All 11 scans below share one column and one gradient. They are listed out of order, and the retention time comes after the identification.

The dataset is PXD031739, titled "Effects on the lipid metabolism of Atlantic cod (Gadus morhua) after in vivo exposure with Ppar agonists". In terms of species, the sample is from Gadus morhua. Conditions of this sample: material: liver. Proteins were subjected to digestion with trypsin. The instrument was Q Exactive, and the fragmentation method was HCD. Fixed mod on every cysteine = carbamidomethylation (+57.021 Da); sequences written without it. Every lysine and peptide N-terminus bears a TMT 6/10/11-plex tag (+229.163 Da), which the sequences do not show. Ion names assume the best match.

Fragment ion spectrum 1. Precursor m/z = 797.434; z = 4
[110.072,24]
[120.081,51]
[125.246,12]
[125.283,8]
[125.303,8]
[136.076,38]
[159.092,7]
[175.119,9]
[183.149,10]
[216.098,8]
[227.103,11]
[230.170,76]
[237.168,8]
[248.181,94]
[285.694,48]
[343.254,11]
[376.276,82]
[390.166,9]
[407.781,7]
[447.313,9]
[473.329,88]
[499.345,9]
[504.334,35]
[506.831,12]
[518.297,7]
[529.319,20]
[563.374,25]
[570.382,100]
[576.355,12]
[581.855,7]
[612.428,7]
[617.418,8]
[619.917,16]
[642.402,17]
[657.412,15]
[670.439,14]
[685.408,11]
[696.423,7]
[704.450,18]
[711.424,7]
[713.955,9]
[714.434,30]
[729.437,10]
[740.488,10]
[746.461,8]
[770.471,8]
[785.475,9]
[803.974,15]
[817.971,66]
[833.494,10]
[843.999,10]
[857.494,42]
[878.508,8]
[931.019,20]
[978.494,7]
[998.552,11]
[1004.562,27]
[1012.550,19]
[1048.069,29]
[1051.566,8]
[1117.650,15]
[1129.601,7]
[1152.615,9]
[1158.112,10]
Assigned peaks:
120.081 imm(F)
136.076 imm(Y)
216.098 int SQ
227.103 int PE
230.170 intact tag
237.168 y2++
285.694 y3++
343.254 b1
376.276 y1
390.166 int PEY
473.329 y2
518.297 int CK
529.319 b3
570.382 y3
642.402 b4
657.412 y4
696.423 y5-H2O
711.424 b5-H2O
714.434 y5
729.437 b5
785.475 y6
817.971 b10++
857.494 b6
931.019 b12++
1004.562 b7
1012.550 b13++
1048.069 b14++
1117.650 b8
1129.601 b15++
1158.112 b16++
Call: IGELSQFICKPEYAYGSAGSPPK 0.99
Retention time: 76.5 min

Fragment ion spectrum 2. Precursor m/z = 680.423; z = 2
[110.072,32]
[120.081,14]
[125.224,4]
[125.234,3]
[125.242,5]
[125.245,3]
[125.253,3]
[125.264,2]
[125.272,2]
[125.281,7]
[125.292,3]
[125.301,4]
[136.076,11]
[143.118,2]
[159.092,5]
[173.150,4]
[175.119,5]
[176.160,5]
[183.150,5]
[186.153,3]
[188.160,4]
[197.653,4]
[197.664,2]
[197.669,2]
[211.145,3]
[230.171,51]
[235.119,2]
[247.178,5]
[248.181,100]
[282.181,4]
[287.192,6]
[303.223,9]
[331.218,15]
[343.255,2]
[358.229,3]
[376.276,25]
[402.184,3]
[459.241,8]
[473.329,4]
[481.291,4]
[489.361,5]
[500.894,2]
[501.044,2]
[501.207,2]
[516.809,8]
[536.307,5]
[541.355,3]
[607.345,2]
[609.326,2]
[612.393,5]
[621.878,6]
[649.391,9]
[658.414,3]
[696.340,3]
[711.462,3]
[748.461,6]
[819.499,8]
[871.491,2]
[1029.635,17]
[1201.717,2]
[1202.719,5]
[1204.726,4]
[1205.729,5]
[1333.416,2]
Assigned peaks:
230.171 intact tag
282.181 int PIA
303.223 a1
331.218 b1
376.276 y1
489.361 y2
541.355 b3
612.393 b4
649.391 y3
711.462 b5
748.461 y4
819.499 y5
871.491 b6
1029.635 y7
Call: TPIAVCLK 0.99
Retention time: 56.0 min

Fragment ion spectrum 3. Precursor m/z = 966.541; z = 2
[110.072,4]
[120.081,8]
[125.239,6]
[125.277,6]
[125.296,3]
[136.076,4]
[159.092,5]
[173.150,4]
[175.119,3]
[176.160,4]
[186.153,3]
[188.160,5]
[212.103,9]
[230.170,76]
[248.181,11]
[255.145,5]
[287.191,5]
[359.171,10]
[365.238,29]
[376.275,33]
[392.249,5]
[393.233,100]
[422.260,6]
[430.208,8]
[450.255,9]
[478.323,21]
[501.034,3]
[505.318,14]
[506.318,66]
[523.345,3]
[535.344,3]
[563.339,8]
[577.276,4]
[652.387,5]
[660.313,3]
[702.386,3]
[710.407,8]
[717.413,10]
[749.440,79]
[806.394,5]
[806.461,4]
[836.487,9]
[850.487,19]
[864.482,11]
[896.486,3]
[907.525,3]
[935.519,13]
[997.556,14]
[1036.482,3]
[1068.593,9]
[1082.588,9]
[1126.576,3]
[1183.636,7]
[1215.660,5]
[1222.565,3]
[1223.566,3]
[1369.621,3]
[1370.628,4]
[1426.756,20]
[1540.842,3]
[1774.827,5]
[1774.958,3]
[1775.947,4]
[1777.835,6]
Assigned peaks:
120.081 imm(F)
136.076 imm(Y)
212.103 int PN
230.170 intact tag
359.171 int PNF
365.238 a1
376.275 y1
393.233 b1
430.208 int PNFA
478.323 a2
505.318 y2
506.318 b2
577.276 int PNFAF
652.387 y3
717.413 b4
749.440 y4
836.487 a5
850.487 y5
864.482 b5
907.525 a6
935.519 b6
997.556 y6
1068.593 y7
1082.588 b7
1183.636 b8
1215.660 y8
1426.756 y10
Call: YLPNFAFTPFEK 0.99
Retention time: 83.5 min

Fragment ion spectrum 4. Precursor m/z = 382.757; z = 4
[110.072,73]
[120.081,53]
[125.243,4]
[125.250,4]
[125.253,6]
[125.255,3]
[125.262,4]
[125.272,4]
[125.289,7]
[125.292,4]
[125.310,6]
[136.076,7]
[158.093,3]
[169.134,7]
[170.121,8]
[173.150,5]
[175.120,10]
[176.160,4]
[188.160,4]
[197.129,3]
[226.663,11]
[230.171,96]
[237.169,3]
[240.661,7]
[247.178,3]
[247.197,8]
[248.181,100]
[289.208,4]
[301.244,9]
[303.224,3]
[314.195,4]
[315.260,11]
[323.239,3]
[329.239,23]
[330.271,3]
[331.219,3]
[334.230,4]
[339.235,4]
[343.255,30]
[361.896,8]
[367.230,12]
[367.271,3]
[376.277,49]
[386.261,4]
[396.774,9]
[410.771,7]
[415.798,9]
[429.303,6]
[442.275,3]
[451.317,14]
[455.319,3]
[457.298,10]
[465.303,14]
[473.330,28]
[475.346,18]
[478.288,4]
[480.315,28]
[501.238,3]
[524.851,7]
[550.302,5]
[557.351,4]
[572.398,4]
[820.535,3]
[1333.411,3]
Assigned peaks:
110.072 imm(H)
120.081 imm(F)
230.171 intact tag
237.169 y2++
240.661 b2++
314.195 b3++
315.260 a1
343.255 b1
376.277 y1
415.798 y3++
451.317 y4++
455.319 y2-H2O
473.330 y2
480.315 b2
524.851 y5++
Call: LHFAKPK 0.99
Retention time: 35.3 min

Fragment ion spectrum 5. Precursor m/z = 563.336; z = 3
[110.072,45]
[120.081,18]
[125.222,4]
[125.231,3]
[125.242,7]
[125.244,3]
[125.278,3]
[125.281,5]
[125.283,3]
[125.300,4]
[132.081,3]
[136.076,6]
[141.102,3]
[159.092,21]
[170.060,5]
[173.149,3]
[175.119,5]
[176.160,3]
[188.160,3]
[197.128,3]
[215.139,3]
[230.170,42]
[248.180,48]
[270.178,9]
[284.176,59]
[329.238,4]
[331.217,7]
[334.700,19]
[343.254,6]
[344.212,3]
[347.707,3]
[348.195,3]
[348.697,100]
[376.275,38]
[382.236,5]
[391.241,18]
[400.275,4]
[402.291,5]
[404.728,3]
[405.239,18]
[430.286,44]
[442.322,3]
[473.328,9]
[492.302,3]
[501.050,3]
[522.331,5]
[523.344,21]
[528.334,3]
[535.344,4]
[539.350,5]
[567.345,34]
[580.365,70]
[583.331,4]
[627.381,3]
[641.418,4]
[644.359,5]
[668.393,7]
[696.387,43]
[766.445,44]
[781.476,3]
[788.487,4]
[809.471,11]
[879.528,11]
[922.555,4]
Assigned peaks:
110.072 imm(H)
120.081 imm(F)
159.092 imm(W)
230.170 intact tag
284.176 b3++
331.217 b1
348.697 b4++
376.275 y1
402.291 a2
405.239 b5++
430.286 b2
523.344 y2
539.350 a3
567.345 b3
580.365 y3
583.331 b8++
668.393 a4
696.387 b4
766.445 y4
781.476 a5
809.471 b5
879.528 y5
922.555 b6
Call: TVHEILWGFK 0.99
Retention time: 67.8 min

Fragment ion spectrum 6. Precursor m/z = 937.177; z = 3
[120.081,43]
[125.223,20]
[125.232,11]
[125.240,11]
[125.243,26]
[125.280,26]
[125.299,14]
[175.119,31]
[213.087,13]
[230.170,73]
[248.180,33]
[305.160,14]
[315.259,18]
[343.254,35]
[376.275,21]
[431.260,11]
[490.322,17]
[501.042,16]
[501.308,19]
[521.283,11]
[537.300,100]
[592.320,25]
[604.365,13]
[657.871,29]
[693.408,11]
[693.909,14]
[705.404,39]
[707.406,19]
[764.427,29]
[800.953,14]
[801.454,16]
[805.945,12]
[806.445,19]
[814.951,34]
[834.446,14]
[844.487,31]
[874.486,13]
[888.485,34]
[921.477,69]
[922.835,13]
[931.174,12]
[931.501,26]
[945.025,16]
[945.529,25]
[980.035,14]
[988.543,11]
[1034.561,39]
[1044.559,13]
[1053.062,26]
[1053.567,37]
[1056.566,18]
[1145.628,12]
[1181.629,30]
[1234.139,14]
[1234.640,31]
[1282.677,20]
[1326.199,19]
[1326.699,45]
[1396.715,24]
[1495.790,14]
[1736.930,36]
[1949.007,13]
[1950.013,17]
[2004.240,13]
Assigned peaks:
120.081 imm(F)
175.119 y1
213.087 int PD
230.170 intact tag
305.160 y2-NH3
315.259 a1
343.254 b1
431.260 b5++
490.322 b2
521.283 y4
537.300 b7++
592.320 y5
604.365 b3
657.871 b9++
707.406 b10++
764.427 b11++
805.945 b12-H2O++
806.445 b12-H2O++ isotope
814.951 b12++
834.446 y7
844.487 b5-NH3
888.485 b13++
921.477 y8
931.174 parent-H2O+++
931.501 parent-NH3+++
945.025 b14++
945.529 b14++ isotope
980.035 b15-NH3++
988.543 b15++
1034.561 y9
1044.559 b16-NH3++
1053.062 b16++
1053.567 b16++ isotope
1056.566 b7-NH3
1181.629 y10
1234.139 y21++
1234.640 y21++ isotope
1282.677 y11
1396.715 y12
1495.790 y13
1736.930 y15
1949.007 y17
1950.013 y17 isotope
Call: LFNTRPDLQVNTFLSELAAQFR 0.99
Retention time: 91.9 min

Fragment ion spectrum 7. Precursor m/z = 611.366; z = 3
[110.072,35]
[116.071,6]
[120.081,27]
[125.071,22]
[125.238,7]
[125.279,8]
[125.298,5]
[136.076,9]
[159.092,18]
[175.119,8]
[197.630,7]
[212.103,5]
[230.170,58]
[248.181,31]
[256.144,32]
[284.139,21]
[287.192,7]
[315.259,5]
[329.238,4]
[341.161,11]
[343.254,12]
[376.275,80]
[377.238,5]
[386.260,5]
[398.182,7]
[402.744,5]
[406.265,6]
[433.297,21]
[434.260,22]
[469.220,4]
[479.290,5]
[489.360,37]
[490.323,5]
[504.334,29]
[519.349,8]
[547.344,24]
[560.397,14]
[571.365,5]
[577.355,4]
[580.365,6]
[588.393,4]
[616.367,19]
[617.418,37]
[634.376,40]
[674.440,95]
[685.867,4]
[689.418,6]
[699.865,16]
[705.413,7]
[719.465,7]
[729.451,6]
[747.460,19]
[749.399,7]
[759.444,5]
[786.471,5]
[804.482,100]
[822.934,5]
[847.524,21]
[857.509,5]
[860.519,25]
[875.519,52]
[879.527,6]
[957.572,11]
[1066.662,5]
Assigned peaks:
120.081 imm(F)
159.092 imm(W)
230.170 intact tag
256.144 int PW-CO
284.139 int PW
287.192 b1
341.161 int PWG
376.275 y1
398.182 int PWGG
406.265 a2
434.260 b2
469.220 int PWGGA
479.290 y7++
489.360 y2
519.349 a3
547.344 b3
560.397 y3
616.367 b4-H2O
617.418 y4
634.376 b4
674.440 y5
719.465 a5
729.451 b5-H2O
747.460 b5
786.471 b6-H2O
804.482 b6
847.524 a7
857.509 b7-H2O
860.519 y6
875.519 b7
957.572 y7
Call: GFISLGAPWGGAIK 0.99
Retention time: 80.7 min

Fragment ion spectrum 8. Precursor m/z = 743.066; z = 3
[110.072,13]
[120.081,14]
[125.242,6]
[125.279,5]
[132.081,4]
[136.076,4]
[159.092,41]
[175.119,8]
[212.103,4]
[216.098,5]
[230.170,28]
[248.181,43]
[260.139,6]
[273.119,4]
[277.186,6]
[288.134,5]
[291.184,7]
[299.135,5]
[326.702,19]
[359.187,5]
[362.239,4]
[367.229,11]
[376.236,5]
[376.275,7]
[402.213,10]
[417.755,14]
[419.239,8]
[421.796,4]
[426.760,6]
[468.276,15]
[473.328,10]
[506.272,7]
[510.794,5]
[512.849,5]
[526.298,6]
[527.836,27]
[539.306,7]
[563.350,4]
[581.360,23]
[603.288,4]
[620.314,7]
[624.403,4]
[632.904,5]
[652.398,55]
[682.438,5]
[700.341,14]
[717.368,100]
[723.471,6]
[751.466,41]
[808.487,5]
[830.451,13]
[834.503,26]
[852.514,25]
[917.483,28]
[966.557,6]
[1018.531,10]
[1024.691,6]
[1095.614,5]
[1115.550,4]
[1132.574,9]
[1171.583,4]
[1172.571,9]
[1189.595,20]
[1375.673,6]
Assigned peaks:
110.072 imm(H)
120.081 imm(F)
159.092 imm(W)
175.119 y1
212.103 int PN
216.098 int NT
230.170 intact tag
260.139 int TW-CO
273.119 int GNT
288.134 int TW
291.184 b3++
299.135 int PNS
326.702 b4++
359.187 y6++
367.229 b1
376.236 b5++
402.213 y3-NH3
417.755 b6-H2O++
419.239 y3
426.760 b6++
468.276 b2
506.272 y4
510.794 b7-H2O++
539.306 b8-H2O++
563.350 b3-H2O
581.360 b3
603.288 y5-NH3
620.314 y5
624.403 a4
652.398 b4
700.341 y6-NH3
717.368 y6
723.471 a5
751.466 b5
830.451 y7
834.503 b6-H2O
852.514 b6
917.483 y8
1018.531 y9
1095.614 b8
1115.550 y10-NH3
1132.574 y10
1171.583 y11-H2O
1172.571 y11-NH3
1189.595 y11
1375.673 y12
Call: HTLAVTWGNTSIPNSPFR 0.99
Retention time: 64.8 min

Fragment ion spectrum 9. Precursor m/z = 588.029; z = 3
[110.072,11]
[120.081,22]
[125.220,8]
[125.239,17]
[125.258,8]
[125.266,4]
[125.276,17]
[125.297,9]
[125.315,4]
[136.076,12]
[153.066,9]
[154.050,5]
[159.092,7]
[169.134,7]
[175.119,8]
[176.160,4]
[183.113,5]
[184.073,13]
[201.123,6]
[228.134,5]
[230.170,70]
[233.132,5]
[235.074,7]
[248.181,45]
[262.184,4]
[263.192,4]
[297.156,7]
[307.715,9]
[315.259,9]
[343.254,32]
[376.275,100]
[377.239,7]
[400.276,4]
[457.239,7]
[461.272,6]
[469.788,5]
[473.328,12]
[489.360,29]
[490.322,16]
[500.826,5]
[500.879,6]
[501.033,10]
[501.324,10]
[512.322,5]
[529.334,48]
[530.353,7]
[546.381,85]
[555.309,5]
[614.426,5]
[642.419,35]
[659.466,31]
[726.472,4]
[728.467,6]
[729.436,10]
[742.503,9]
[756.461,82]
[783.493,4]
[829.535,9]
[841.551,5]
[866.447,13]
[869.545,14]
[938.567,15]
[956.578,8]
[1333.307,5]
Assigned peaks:
159.092 imm(W)
183.113 int IS-H2O
201.123 int IS
228.134 int IN
230.170 intact tag
235.074 int SM[Oxidation]
315.259 a1
343.254 b1
376.275 y1
489.360 y2
529.334 b2
546.381 y3
614.426 a3
642.419 b3
659.466 y4
728.467 a4
742.503 y5-CH4SO
756.461 b4
829.535 y6-CH4SO
841.551 a5
869.545 b5
938.567 b6-H2O
956.578 b6
Call: IWINISM[Oxidation]LGIK 0.99
Retention time: 84.2 min

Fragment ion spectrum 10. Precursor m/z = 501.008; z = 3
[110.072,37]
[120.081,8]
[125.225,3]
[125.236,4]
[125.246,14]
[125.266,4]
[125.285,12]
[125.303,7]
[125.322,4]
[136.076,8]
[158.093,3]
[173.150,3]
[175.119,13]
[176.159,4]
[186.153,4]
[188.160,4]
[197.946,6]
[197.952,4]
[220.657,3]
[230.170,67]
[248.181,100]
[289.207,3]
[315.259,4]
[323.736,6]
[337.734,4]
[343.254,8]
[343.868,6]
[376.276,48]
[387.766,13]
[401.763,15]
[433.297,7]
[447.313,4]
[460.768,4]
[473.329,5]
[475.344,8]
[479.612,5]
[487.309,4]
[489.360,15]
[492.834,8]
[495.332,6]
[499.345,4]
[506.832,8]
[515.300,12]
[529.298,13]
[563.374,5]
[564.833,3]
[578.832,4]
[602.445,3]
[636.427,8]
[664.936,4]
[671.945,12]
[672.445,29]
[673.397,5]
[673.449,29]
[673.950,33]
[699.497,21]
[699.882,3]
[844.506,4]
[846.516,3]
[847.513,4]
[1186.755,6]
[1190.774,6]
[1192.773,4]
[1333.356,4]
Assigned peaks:
230.170 intact tag
289.207 a1
337.734 b2++
376.276 y1
401.763 b3++
489.360 y2
495.332 parent-NH3+++
506.832 b5++
563.374 b6++
602.445 y3
699.497 y4
Call: SKQPLLK 0.98
Retention time: 34.0 min

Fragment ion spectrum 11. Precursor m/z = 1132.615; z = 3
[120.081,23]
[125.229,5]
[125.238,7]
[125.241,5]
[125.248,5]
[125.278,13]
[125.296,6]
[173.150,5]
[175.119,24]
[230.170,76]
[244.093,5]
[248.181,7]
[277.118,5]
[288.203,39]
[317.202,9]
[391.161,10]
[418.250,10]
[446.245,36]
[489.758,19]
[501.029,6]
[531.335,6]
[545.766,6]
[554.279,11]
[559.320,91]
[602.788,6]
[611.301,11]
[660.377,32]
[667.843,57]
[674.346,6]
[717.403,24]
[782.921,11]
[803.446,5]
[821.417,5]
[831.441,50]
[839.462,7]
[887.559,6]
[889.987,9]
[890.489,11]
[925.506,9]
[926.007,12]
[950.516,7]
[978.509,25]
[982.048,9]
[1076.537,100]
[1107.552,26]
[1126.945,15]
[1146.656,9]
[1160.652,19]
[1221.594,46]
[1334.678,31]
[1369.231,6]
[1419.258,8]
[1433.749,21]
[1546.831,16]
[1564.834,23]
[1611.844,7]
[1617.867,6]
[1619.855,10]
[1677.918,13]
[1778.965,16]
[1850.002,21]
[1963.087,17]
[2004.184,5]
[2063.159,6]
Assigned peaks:
120.081 imm(F)
175.119 y1
230.170 intact tag
244.093 int EN
277.118 int FE
288.203 y2
317.202 b1
391.161 int NFE
418.250 a2
446.245 b2
531.335 a3
660.377 b4
674.346 y6
717.403 b5
782.921 y12++
803.446 a6
821.417 y7
831.441 b6
839.462 y13++
889.987 y14++
890.489 y14++ isotope
925.506 y15++
926.007 y15++ isotope
950.516 a7
978.509 b7
982.048 y16++
1076.537 y10
1107.552 b8
1126.945 parent-NH3+++
1160.652 b17++
1221.594 b9
1334.678 b10
1419.258 b22++
1433.749 b11
1546.831 b12
1564.834 y12
1617.867 b13
1677.918 y13
1778.965 y14
1850.002 y15
1963.087 y16
Call: SELTGNFENLVIATLMKPSAFDAAELR 0.99
Retention time: 90.8 min